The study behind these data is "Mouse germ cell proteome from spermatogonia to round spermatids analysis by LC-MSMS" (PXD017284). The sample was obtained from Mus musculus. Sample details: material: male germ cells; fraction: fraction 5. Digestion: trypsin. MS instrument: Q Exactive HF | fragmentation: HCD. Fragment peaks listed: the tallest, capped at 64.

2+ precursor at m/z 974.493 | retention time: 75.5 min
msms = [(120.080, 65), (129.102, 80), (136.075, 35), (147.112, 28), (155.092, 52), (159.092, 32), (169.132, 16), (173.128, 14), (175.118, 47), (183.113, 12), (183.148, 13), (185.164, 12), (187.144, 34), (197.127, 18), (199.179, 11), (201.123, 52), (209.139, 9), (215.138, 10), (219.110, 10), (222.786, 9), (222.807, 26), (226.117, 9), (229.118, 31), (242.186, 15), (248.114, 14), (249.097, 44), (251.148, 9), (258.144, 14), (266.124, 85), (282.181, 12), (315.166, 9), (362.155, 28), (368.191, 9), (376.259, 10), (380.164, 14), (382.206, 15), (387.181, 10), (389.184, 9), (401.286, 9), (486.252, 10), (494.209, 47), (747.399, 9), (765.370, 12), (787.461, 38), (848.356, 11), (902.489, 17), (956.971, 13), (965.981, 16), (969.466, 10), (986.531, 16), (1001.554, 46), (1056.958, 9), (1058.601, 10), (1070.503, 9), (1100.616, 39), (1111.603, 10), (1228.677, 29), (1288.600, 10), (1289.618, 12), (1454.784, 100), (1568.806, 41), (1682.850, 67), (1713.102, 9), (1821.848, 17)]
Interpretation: HQNNPEQVVDVASELLR
Confidence in the match: 0.99
Not ruled out: none
Theoretical neutral mass: 1946.9810 Da
Matched intensity: 46%
Bond coverage: 10 of 16
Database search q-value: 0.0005
Residues the ladder does not order: H1-Q2, P5-E6, V11-E14
Peak labels: y13 = 1454.784, b2 = 266.124, y15 = 1682.850, b4 = 494.209, y1 = 175.118, y9 = 1001.554, b2-NH3 = 249.097, y14 = 1568.806, y10 = 1100.616, y7 = 787.461, y11 = 1228.677, b3-H2O = 362.155, y8 = 902.489, p-NH3^2 = 965.981, b2-H2O = 248.114, b3 = 380.164, internal VAS = 258.144, b7 = 848.356, y3 = 401.286